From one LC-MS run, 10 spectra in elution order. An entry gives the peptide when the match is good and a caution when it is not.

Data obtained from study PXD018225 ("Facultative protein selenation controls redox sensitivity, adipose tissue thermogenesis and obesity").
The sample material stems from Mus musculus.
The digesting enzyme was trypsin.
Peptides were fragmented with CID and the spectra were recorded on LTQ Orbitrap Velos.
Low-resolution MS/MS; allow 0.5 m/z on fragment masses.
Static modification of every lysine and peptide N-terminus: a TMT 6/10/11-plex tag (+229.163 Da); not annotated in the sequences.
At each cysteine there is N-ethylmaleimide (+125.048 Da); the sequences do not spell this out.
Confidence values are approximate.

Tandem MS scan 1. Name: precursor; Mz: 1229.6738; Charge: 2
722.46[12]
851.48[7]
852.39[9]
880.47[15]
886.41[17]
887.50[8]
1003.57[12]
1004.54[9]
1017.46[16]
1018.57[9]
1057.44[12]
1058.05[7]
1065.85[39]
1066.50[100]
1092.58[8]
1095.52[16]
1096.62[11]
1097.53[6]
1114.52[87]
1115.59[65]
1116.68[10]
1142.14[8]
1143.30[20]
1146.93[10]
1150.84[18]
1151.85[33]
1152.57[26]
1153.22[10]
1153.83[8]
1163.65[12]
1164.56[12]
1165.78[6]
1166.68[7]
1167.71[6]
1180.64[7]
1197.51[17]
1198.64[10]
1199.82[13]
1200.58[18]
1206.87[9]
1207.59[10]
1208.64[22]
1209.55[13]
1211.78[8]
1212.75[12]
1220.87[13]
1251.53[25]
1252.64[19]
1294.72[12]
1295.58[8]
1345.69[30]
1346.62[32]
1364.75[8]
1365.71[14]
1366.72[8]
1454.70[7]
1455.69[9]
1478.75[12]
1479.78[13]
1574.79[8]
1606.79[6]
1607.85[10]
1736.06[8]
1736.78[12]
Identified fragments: 722.46 is y(4), 851.48 is y(5), 1092.58 is y(7), 1163.65 is y(8), 1454.70 is y(10), 1003.57 is b(5), 1166.68 is b(6), 1294.72 is b(7), 1365.71 is b(8), 1478.75 is b(9), 1606.79 is b(10), 1736.06 is b(11), 1004.54 is b(5) 13C, 1167.71 is b(6) 13C, 1295.58 is b(7) 13C, 1366.72 is b(8) 13C, 1479.78 is b(9) 13C
Candidate: GKETEYQALQETNMK as its M+1 isotope
How sure: highly likely, 90%
Close rivals: none found
Chemical formula: C98[13C]12H180N23[15N]3O34S
Matched intensity: 15%
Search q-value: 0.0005
Neutral mass: 2457.333 Da (M+1 peak)
Stretches of unproven order: G1-E5, T12-K15

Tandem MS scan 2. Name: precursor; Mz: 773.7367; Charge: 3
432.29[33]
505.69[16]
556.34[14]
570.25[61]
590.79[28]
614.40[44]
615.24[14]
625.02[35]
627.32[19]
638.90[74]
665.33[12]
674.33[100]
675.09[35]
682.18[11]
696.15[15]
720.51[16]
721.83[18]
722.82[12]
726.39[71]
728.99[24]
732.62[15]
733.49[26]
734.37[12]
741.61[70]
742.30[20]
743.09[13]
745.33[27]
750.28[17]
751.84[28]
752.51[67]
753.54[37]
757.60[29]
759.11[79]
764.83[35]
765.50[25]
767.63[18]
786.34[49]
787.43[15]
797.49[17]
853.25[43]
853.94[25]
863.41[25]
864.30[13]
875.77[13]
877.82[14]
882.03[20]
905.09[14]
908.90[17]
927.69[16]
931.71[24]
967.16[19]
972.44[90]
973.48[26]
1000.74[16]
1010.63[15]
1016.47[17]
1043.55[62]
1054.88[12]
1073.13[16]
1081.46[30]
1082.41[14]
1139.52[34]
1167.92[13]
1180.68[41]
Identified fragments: 614.40 is y(6), 786.34 is y(8), 972.44 is y(9), 1043.55 is y(10), 1180.68 is y(11), 590.79 is y(11)++, 728.99 is y(13)++, 797.49 is y(14)++, 556.34 is b(4), 627.32 is b(5), 726.39 is b(6), 863.41 is b(7), 432.29 is b(7)++, 1010.63 is b(8), 1139.52 is b(9), 570.25 is b(9)++, 638.90 is b(10)++, 674.33 is b(11)++, 853.25 is b(14)++, 882.03 is b(15)++, 931.71 is b(16)++, 967.16 is b(17)++, 1016.47 is b(18)++, 1073.13 is b(19)++, 665.33 is b(11)-H2O++ or y(19)+++, 615.24 is y(6) 13C, 787.43 is y(8) 13C, 864.30 is b(7) 13C, 973.48 is y(9) 13C
Candidate: D[-18.0106]GTAAVHFEHAWGDGVAVLR
How sure: about even, 50%
Close rivals: DGT[-18.0106]AAVHFEHAWGDGVAVLR - less likely, 30%
Too few site-determining ions to place the modification firmly.
Neutral mass: 2318.188 Da

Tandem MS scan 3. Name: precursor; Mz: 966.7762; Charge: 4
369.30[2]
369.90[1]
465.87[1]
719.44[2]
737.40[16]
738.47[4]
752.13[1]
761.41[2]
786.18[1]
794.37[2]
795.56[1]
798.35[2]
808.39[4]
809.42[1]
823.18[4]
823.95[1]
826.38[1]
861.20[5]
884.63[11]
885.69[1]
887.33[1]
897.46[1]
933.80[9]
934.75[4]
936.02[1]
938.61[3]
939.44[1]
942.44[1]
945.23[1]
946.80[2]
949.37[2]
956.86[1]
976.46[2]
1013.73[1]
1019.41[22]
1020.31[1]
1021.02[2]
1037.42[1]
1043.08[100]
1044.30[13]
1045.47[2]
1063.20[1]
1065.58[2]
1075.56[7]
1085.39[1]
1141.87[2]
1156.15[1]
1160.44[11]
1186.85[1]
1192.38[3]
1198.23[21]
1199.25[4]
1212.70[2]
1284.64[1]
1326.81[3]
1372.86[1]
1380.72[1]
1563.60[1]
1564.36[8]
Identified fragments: 737.40 is y(7), 808.39 is y(8), 823.18 is b(16)+++, 884.63 is b(18)+++, 933.80 is b(19)+++, 1019.41 is b(21)+++, 1043.08 is b(22)+++, 1075.56 is b(23)+++, 1160.44 is b(26)+++, 1198.23 is b(27)+++, 719.44 is y(7)-H2O, 738.47 is y(7) 13C, 809.42 is y(8) 13C
Candidate: NNKDHKAENETEALGQLAFQEAPPGTLPR as its M+1 isotope
How sure: about even, 50%
Close rivals: NNKDHKAEN[+0.9840]ETEALGQLAFQEAPPGTLPR - less likely, 10%; NN[+0.9840]KDHKAENETEALGQLAFQEAPPGTLPR - less likely, 10%; N[+0.9840]NKDHKAENETEALGQLAFQEAPPGTLPR - less likely, 10%
Neutral mass: 3863.076 Da (M+1 peak)

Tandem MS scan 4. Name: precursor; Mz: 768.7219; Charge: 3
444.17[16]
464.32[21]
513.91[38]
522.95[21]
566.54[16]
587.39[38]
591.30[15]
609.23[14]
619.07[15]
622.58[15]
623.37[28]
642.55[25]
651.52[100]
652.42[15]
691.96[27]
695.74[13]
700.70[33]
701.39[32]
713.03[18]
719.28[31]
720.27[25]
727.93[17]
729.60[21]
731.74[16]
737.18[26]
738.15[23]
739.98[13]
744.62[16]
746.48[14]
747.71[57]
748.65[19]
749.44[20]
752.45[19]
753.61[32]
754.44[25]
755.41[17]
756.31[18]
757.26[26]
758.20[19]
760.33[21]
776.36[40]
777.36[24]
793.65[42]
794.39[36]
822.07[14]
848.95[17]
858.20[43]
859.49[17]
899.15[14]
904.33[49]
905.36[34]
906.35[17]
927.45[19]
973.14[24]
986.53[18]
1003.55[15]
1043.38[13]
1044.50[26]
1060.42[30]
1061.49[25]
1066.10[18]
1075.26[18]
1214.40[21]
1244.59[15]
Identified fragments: nothing assigned
Candidate: not identified
Neutral mass: 2303.144 Da

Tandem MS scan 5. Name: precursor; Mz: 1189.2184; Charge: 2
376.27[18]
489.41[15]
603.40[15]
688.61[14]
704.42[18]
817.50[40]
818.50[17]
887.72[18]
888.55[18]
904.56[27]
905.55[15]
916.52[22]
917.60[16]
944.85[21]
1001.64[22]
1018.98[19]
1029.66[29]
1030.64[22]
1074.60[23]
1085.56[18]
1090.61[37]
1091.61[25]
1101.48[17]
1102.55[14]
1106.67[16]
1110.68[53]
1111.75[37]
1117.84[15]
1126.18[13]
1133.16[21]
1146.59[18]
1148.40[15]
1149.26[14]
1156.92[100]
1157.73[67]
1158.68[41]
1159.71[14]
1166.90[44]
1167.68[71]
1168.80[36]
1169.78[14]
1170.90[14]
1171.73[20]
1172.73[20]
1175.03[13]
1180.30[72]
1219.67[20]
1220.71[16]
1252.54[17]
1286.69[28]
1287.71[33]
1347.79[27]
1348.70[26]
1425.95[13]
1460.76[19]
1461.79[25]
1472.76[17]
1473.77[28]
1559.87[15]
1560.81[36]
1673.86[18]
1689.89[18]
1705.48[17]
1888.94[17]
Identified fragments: 376.27 is y(1), 489.41 is y(2), 603.40 is y(3), 704.42 is y(4), 904.56 is y(6), 1090.61 is y(7), 1219.67 is y(8), 1347.79 is y(9), 1460.76 is y(10), 688.61 is b(2), 916.52 is b(4), 1029.66 is b(5), 1286.69 is b(7), 1472.76 is b(8), 1001.64 is a(5), 817.50 is y(5) or b(3), 1559.87 is y(11) or b(9), 905.55 is y(6) 13C, 917.60 is b(4) 13C, 1030.64 is b(5) 13C, 1091.61 is y(7) 13C, 1220.71 is y(8) 13C, 1348.70 is y(9) 13C
Candidate: TKEVIQEWSLTNIK as its M+1 isotope
How sure: about even, 60%
Close rivals: TKEVIQEWSLTN[+0.9840]IK - about even, 40%
Deamidation and a 13C precursor both add about 1 Da.
Neutral mass: 2376.422 Da (M+1 peak)

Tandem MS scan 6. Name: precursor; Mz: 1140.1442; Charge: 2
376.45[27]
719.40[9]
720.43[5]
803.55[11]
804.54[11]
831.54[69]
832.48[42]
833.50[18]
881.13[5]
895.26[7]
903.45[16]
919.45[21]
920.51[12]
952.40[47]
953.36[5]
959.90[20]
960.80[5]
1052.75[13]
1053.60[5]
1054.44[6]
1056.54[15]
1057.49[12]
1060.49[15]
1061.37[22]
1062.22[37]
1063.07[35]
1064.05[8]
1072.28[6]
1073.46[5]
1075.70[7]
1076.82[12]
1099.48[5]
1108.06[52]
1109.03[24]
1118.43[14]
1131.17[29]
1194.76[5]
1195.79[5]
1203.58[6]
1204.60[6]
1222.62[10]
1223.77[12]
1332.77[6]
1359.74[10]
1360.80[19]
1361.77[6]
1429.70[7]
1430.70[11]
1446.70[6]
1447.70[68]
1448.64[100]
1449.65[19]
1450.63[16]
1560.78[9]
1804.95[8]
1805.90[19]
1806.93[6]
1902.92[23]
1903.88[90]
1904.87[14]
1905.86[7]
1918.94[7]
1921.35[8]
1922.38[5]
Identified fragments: 376.45 is y(1), 719.40 is y(3), 832.48 is y(4), 919.45 is y(5), 1056.54 is y(6), 1203.58 is y(7), 1447.70 is y(9), 1804.95 is y(10), 903.45 is y(10)++, 959.90 is y(11)++, 831.54 is b(3), 1075.70 is b(5), 1222.62 is b(6), 1359.74 is b(7), 1446.70 is b(8), 1902.92 is b(11), 952.40 is b(11)++, 1332.77 is y(8)-H2O, 1429.70 is y(9)-H2O, 1430.70 is y(9)-NH3, 1204.60 is b(6)-H2O, 803.55 is a(3), 1194.76 is a(6), 720.43 is y(3) 13C, 833.50 is y(4) 13C, 920.51 is y(5) 13C, 1057.49 is y(6) 13C
Candidate: MIKPFFHSLCDK as its M+1 isotope
How sure: almost certain, 99%
Close rivals: none found
Chemical formula: C98[13C]12H171N20[15N]3O24S2
Matched intensity: 43%
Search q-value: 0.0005
Neutral mass: 2278.274 Da (M+1 peak)
Stretches of unproven order: P4-F5, C10-D11

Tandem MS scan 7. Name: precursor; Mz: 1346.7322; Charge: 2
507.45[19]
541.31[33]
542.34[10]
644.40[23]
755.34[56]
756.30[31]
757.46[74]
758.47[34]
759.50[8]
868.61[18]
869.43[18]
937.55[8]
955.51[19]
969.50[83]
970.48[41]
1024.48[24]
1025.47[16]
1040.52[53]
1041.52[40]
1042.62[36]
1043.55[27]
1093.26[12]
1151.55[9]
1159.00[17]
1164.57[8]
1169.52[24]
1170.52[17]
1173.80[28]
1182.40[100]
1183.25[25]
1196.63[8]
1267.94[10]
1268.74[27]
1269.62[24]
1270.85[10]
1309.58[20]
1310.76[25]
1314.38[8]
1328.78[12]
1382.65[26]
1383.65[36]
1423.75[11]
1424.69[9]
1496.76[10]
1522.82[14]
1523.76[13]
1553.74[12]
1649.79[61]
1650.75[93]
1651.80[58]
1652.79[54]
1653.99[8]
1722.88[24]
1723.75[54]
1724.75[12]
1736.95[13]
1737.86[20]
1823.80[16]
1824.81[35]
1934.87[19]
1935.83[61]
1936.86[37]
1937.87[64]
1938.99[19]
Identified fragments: 507.45 is y(2), 644.40 is y(3), 757.46 is y(4), 969.50 is y(6), 1040.52 is y(7), 1169.52 is y(8), 1268.74 is y(9), 1382.65 is y(10), 1649.79 is y(13), 1736.95 is y(14), 869.43 is y(14)++, 1823.80 is y(15), 1182.40 is y(20)++, 541.31 is b(3), 755.34 is b(5), 955.51 is b(7), 1196.63 is b(10), 1309.58 is b(11), 1423.75 is b(12), 1522.82 is b(13), 1722.88 is b(15), 1934.87 is b(17), 1093.26 is b(19)++, 1151.55 is y(8)-H2O, 937.55 is b(7)-H2O, 1024.48 is b(8)-H2O, 542.34 is b(3) 13C, 756.30 is b(5) 13C, 758.47 is y(4) 13C, 970.48 is y(6) 13C, 1025.47 is b(8)-H2O 13C, 1041.52 is y(7) 13C, 1170.52 is y(8) 13C, 1269.62 is y(9) 13C, 1424.69 is b(12) 13C, 1523.76 is b(13) 13C
Candidate: VPDVDISSPGINVEAPDIHMK as its M+1 isotope
How sure: highly likely, 95%
Close rivals: none found
Chemical formula: C113[13C]8H197N27[15N]2O37S
Matched intensity: 56%
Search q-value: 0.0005
Neutral mass: 2691.450 Da (M+1 peak)
Stretches of unproven order: P2-D3, V4-D5, P9-G10, P16-D17, M20-K21

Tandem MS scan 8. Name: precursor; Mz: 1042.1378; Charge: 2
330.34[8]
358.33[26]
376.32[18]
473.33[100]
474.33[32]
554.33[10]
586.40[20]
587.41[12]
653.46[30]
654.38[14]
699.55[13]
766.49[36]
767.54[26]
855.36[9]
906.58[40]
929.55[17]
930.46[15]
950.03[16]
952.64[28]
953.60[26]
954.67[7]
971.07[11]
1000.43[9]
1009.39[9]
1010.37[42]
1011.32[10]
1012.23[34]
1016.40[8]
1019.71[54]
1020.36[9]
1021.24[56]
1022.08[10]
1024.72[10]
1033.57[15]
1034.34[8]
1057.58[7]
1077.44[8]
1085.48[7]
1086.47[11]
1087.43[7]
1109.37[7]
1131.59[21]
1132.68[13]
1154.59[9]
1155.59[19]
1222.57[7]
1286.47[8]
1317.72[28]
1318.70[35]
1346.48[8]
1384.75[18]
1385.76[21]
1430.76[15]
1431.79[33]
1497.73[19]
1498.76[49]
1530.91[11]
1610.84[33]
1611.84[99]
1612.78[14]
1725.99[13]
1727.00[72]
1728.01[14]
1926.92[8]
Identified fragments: 376.32 is y(1), 473.33 is y(2), 586.40 is y(3), 699.55 is y(4), 952.64 is y(7), 1154.59 is y(9), 1317.72 is y(10), 1430.76 is y(11), 1725.99 is y(14), 554.33 is b(3), 653.46 is b(4), 766.49 is b(5), 929.55 is b(6), 1016.40 is b(7), 1131.59 is b(8), 1384.75 is b(11), 1497.73 is b(12), 1610.84 is b(13), 330.34 is a(1), 358.33 is b(1) or y(1)-H2O, 474.33 is y(2) 13C, 654.38 is b(4) 13C, 1132.68 is b(8) 13C
Candidate: QPVVIYSS[+27.9949]PGVILPK
How sure: more likely than not, 80%
Close rivals: QPVVIYS[+27.9949]SPGVILPK - less likely, 10%
Too few site-determining ions to place the modification firmly.
Neutral mass: 2082.261 Da

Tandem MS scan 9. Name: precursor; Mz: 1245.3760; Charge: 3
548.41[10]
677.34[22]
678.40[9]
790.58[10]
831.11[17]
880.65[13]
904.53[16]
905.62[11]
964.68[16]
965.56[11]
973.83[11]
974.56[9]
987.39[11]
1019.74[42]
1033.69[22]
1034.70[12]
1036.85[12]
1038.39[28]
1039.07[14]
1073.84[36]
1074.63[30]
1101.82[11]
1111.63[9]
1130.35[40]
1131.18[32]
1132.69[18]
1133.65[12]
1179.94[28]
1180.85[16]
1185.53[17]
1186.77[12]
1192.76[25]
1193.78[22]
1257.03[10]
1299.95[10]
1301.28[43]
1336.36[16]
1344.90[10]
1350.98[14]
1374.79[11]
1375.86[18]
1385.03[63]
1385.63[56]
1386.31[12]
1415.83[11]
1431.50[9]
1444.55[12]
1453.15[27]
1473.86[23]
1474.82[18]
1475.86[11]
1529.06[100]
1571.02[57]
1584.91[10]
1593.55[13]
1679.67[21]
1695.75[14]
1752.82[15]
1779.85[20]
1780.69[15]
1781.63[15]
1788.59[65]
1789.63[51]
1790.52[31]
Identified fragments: 790.58 is y(3), 1375.86 is y(8), 1101.82 is y(16)++, 1344.90 is y(18)++, 1529.06 is y(22)++, 1019.74 is y(22)+++, 1593.55 is y(23)++, 1695.75 is y(25)++, 548.41 is b(3), 677.34 is b(4), 831.11 is b(11)++, 880.65 is b(12)++, 973.83 is b(14)++, 1038.39 is b(15)++, 1073.84 is b(16)++, 1130.35 is b(17)++, 1179.94 is b(18)++, 1679.67 is b(25)++, 964.68 is b(14)-H2O++, 1374.79 is a(9), 987.39 is y(21)+++ or y(14)++, 678.40 is b(4) 13C
Candidate: NGFEPASLKEEVGEEAIVELVEN[+0.9840]GKK as its M+1 isotope
How sure: more likely than not, 75%
Close rivals: NGFEPASLKEEVGEEAIVELVENGKK as its M+2 isotope - less likely, 15%
Deamidation and a 13C precursor both add about 1 Da.
Neutral mass: 3733.106 Da (M+1 peak)

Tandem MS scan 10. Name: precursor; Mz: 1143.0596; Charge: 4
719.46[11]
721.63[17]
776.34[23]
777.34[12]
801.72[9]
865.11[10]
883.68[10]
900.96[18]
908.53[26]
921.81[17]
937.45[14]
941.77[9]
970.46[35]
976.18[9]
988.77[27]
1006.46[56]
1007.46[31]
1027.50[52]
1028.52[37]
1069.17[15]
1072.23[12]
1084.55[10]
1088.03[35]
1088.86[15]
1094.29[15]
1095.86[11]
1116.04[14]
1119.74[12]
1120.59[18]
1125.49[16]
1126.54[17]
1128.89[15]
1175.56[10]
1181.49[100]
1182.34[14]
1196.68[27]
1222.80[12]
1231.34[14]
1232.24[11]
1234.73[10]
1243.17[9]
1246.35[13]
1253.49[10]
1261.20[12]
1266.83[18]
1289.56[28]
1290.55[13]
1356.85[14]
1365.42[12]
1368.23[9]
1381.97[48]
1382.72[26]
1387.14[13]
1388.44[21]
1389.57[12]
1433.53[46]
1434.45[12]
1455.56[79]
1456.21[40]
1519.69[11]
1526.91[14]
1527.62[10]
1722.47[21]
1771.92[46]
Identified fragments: 1027.50 is y(8), 1126.54 is y(9), 1289.56 is y(10), 1388.44 is y(11), 721.63 is b(11)++, 900.96 is b(15)++, 1231.34 is b(21)++, 1381.97 is b(24)++, 1455.56 is b(25)++, 1028.52 is y(8) 13C, 1290.55 is y(10) 13C, 1389.57 is y(11) 13C
Candidate: RQPDGPMGPLYASSNPEYLSASDVFPSSVYVPDEWEVPR as its M+1 isotope
How sure: more likely than not, 70%
Close rivals: RQPDGPMGPLYASSN[+0.9840]PEYLSASDVFPSSVYVPDEWEVPR - less likely, 15%
Deamidation and a 13C precursor both add about 1 Da.
Neutral mass: 4568.209 Da (M+1 peak)